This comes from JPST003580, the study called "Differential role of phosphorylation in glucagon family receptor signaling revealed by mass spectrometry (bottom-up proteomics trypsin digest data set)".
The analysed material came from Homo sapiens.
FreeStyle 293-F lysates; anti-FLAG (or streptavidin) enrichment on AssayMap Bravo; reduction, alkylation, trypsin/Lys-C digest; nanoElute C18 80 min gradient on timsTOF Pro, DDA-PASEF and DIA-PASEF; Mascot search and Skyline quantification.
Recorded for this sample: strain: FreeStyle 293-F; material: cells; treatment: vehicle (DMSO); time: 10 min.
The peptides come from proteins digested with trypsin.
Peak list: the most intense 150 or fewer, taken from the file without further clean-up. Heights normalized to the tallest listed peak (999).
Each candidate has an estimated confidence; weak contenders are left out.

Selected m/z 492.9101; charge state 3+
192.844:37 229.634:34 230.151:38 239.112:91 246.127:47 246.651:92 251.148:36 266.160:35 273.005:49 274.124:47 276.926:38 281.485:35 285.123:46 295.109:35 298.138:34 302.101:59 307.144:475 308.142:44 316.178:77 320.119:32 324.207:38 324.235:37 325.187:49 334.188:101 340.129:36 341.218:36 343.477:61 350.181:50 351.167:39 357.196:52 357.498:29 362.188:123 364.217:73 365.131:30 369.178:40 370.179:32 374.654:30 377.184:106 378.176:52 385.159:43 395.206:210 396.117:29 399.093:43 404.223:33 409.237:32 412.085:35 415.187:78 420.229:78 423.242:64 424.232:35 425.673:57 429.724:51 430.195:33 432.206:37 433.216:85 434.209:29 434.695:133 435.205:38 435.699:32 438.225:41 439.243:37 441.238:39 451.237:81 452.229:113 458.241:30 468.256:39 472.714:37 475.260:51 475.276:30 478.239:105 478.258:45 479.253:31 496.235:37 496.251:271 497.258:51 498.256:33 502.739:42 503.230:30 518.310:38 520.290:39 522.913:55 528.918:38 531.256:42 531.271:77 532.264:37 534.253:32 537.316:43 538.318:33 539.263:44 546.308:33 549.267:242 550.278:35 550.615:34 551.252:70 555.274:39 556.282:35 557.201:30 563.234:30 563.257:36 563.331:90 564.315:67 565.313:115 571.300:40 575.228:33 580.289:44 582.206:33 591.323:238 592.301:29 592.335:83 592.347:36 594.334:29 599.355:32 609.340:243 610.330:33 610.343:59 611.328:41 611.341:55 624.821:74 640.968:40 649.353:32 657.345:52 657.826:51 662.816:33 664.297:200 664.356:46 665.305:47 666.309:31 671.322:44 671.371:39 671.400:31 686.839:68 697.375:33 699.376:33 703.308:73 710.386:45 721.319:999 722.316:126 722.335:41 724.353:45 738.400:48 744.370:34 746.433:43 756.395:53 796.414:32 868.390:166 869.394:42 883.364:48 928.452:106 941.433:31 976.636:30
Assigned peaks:
307.144 y2 +C(+57.02)K
420.229 y3 +L
549.267 y4 +E
664.297 y5 +D
721.319 y6 +G
868.390 y7 +F
434.695 y7^2+
395.206 b3 +(+57.02)-SLH
496.251 b4 +T
609.340 b5 +L
756.395 b6 +F
928.452 b8 +GD
531.256 y4-H2O
703.308 y6-H2O
657.826 y11-H2O^2+
478.239 b4-H2O
591.323 b5-H2O
738.400 b6-H2O
230.151 a2
468.256 a4
239.112 HT internal
246.127 LC(+57.02)-CO internal
251.148 LH internal
274.124 LC(+57.02) internal
497.258 b4 13C
610.343 b5 13C
665.305 y5 13C
666.309 y5 13C2
722.316 y6 13C
869.394 y7 13C
Rank 1: (+57.02)-SLHTLFGDELC(+57.02)K 65%; or SLH(+57.02)TLFGDELC(+57.02)K 10%
The site of the modification is ambiguous.
Precursor neutral mass: 1475.708 Da